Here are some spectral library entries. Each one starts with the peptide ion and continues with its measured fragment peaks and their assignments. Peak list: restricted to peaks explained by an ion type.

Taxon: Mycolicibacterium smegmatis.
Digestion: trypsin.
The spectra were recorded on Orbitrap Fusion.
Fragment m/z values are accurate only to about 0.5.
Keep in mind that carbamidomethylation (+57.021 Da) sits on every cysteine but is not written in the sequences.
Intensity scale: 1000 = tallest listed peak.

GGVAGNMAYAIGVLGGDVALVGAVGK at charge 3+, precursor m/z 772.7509
129.13,449 [y_1-H2O]
136.14,316 [imm. Y]
147.10,208 [y_1]
187.12,251 [y_2-NH3]
204.16,586 [y_2]
214.13,416 [b_3]
285.18,351 [b_4]
303.21,440 [y_3]
374.27,489 [y_4]
431.28,1000 [y_5]
432.33,182 [y_5 13C]
439.20,245 [b_6-NH3]
513.28,432 [y_6-NH3]
514.29,165 [y_6-NH3 13C]
530.36,731 [y_6]
531.39,247 [y_6 13C]
570.26,303 [b_7-NH3]
581.46,189 [b_13++]
587.21,195 [b_7]
641.29,294 [b_8-NH3]
643.44,586 [y_7]
644.29,234 [y_7 13C]
714.46,659 [y_8]
715.51,252 [y_8 13C]
813.56,206 [y_9]
821.35,196 [b_9]
875.37,209 [b_10-NH3]
892.43,264 [b_10]
893.43,128 [b_10 13C]
928.52,222 [y_10]
985.53,332 [y_11]
986.50,197 [y_11 13C]
1042.59,935 [y_12]
1062.55,368 [b_12]
1063.47,177 [b_12 13C]
1155.74,292 [y_13]
1156.66,191 [y_13 13C]
1161.59,152 [b_13]
1162.64,127 [b_13 13C]
Probability: 99%

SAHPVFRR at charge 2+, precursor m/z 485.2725
131.08,78 [a_2]
157.11,272 [y_1-H2O]
175.11,927 [y_1]
197.17,93 [b_4++]
268.19,63 [a_3]
278.13,687 [b_3-H2O]
296.16,783 [b_3]
337.77,436 [y_5++]
393.13,68 [b_4]
406.40,442 [y_6++]
560.36,62 [y_4-NH3]
577.36,88 [y_4]
674.44,1000 [y_5]
675.45,239 [y_5 13C]
794.47,30 [y_6-NH3]
795.44,101 [b_7]
796.57,33 [b_7 13C]
Probability: 90%